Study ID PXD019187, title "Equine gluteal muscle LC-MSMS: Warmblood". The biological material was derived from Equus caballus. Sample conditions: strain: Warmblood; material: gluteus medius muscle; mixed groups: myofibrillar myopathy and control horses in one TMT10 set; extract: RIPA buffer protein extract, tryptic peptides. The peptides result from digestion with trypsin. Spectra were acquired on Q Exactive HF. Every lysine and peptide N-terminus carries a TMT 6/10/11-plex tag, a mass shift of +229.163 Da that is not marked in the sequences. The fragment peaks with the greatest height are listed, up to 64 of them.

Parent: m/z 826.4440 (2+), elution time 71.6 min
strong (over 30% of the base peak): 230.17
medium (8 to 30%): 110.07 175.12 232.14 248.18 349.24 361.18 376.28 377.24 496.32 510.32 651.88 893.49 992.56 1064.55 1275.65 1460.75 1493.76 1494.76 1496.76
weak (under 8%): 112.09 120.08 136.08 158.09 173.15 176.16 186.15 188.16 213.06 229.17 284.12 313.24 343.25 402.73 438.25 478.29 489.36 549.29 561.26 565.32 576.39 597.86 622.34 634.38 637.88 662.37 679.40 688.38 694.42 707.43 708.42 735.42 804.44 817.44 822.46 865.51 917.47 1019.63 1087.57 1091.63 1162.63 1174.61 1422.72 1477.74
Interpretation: FTSGLSAVVAEEGR (99%)
Calculated monoisotopic mass: 1650.8780 Da
Matched intensity: 51%
Backbone bonds with an ion: 12 of 13
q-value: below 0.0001
Source protein: Obscurin (OBSCN, A0A9L0SKN7)
Position in protein: 2084-2097
Taxon: Equus caballus
Observed mass: 1650.873 Da
Marked peaks: [(112.09, "R-NH3 immonium"), (120.08, "F immonium"), (158.09, "y1-NH3+"), (175.12, "y1+"), (230.17, "whole tag"), (232.14, "y2+"), (349.24, "a1+"), (361.18, "y3+"), (377.24, "b1+"), (478.29, "b2+"), (561.26, "y5+"), (565.32, "b3+"), (622.34, "b4+"), (707.43, "a5+"), (735.42, "b5+"), (804.44, "b6-H2O+"), (817.44, "precursor-H2O++"), (822.46, "b6+"), (865.51, "a7+"), (893.49, "b7+"), (917.47, "y9+"), (992.56, "b8+"), (1087.57, "y11+"), (1091.63, "b9+"), (1174.61, "y12+"), (1275.65, "y13+")]